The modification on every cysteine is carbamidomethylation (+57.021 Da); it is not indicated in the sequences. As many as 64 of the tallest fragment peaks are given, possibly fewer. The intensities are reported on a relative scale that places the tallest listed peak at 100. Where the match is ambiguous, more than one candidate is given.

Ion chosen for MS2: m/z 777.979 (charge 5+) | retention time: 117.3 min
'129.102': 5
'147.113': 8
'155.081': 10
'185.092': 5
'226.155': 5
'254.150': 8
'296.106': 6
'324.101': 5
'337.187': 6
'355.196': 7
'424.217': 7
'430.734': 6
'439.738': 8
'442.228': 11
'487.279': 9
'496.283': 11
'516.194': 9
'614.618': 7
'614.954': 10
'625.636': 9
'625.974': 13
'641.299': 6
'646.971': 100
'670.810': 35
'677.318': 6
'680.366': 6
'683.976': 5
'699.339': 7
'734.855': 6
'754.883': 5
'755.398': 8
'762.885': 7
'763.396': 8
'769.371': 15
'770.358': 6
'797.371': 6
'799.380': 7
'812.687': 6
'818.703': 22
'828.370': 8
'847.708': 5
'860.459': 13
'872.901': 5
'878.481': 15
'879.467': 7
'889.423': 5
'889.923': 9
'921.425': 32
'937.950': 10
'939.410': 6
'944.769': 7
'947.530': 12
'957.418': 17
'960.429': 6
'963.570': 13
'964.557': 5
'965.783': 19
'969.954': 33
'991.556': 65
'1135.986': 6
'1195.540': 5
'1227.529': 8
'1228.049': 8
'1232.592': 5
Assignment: TPPRDLPTIPGVTSPSSDEPPM(ox)EASQSHLRNSPEDK
Reliability: probable
Theoretical neutral mass: 3884.8487 Da
Share of listed intensity explained: 66%
Bonds covered: 12 of 35
From protein: Eukaryotic translation initiation factor 4E-binding protein 1 (EIF4EBP1, Q13541)
Location: 70-105
Protein's organism: Homo sapiens
Measured neutral mass: 3884.859 Da
Peak identities:
ion	m/z
y1-H2O	129.102
y1	147.113
internal-PG	155.081
internal-SP	185.092
internal-PGV	254.150
internal-PGVT	355.196
b8-H2O 2+	430.734
b8 2+	439.738
internal-PGVTS	442.228
b9-H2O 2+	487.279
b9 2+	496.283
internal-PSSDE	516.194
y16 3+	614.618
y16 3+ iso1	614.954
y17 3+	646.971
b6	680.366
y12 2+	699.339
y13 2+	734.855
y14 2+	799.380
y22 3+	818.703
y7-NH3	828.370
y23 3+	847.708
b8-H2O	860.459
y15 2+	872.901
b8	878.481
y16-CH4SO 2+	889.423
y16-CH4SO 2+ iso1	889.923
y16 2+	921.425
y17-CH4SO 2+	937.950
y27 3+	965.783
y17 2+	969.954
b9	991.556
y22-CH4SO 2+	1195.540
y22 2+	1227.529

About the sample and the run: The biological material was derived from Homo sapiens. Sample conditions: material: colorectal tissue, microdissected cells (FFPE); clinical group: adenoma. The sample was digested using trypsin. Fragmentation was done with HCD.